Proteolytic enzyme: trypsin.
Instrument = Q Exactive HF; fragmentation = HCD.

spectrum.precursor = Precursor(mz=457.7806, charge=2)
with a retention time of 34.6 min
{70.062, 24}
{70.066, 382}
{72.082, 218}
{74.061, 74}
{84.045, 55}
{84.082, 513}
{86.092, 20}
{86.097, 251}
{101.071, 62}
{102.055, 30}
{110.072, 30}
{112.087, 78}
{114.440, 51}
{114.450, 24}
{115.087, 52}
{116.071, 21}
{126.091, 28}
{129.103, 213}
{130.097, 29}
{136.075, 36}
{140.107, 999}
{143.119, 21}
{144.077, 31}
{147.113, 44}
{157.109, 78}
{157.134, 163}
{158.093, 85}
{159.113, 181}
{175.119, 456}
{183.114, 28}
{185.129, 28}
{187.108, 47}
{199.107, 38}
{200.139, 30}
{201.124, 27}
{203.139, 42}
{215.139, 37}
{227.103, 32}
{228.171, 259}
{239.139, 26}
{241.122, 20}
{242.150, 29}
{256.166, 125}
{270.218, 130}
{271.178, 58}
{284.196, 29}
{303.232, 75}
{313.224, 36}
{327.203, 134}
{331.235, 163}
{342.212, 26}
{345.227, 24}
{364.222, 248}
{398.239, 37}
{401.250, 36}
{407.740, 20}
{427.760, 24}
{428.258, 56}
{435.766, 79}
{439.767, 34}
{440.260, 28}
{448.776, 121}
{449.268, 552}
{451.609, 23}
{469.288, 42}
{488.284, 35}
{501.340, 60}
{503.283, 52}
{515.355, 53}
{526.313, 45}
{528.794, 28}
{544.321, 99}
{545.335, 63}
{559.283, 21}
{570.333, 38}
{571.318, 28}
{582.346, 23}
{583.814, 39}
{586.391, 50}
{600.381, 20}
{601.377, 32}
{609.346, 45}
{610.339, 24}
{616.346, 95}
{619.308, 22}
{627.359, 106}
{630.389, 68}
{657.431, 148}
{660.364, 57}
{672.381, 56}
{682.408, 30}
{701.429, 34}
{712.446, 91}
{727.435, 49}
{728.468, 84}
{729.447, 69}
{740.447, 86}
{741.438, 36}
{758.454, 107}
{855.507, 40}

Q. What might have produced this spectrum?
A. RGGVVGTLR [firm]

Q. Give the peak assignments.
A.
175.119,y1
545.335,y5
701.429,y7
758.454,y8
469.288,b5
526.313,b6
627.359,b7
740.447,b8
157.109,y1-H2O
158.093,y1-NH3
271.178,y2-NH3
428.258,y4-H2O
342.212,y7-H2O++
741.438,y8-NH3
609.346,b7-H2O
610.339,b7-NH3
712.446,a8
448.776,precursor-H2O++
449.268,precursor-NH3++
256.166,int GVV
72.082,immonium V
74.061,immonium T
86.097,immonium L/I
112.087,immonium R-NH3

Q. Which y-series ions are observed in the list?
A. y1, y5, y7 and y8.

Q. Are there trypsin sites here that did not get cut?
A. missed=1; after R1.

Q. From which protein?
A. Protein HGH1 homolog (HGH1, Q9BTY7), residues 217 to 225.

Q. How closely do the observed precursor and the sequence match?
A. Calc. m/z 457.7802, error +1.0 ppm.